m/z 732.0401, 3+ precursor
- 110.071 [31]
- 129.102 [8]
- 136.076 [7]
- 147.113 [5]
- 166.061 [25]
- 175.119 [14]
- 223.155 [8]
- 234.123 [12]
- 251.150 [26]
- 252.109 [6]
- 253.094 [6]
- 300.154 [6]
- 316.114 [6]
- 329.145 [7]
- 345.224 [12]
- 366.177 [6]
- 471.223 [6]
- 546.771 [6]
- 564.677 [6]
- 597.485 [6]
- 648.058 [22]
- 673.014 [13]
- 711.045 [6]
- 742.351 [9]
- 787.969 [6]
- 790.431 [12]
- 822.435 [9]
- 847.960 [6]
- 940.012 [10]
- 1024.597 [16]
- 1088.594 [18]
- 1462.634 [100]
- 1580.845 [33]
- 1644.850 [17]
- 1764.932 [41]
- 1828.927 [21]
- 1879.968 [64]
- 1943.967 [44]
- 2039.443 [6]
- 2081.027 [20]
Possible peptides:
#1 IHN[+0.9840]ANPELTDGQIQAM[+15.9949]LRR	fairly confident, 85%
PTMs: deamidation on N3 and oxidation on M16
Elemental formula: C91H152N30O31S
Precursor error: +1.1 ppm
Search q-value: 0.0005
Protein's organism: Homo sapiens
Measured neutral mass: 2193.098 Da
Identified fragments: 110.071 (Imm-H), 175.119 (y1), 223.155 (a2), 251.150 (b2), 366.177 (b3), 790.431 (y6), 822.435 (y14++), 1024.597 (y9-CH4SO), 1088.594 (y9), 1764.932 (y16-CH4SO), 1828.927 (y16), 1879.968 (y17-CH4SO), 1943.967 (y17), 2081.027 (y18)

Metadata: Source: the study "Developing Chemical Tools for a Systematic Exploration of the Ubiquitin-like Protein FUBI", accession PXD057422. Organism: Homo sapiens. Peptides were generated by digestion with trypsin. Instrument = Orbitrap Exploris 480. These are deconvoluted peaks, so an ion of higher charge, the precursor included, can appear at its 1+ m/z.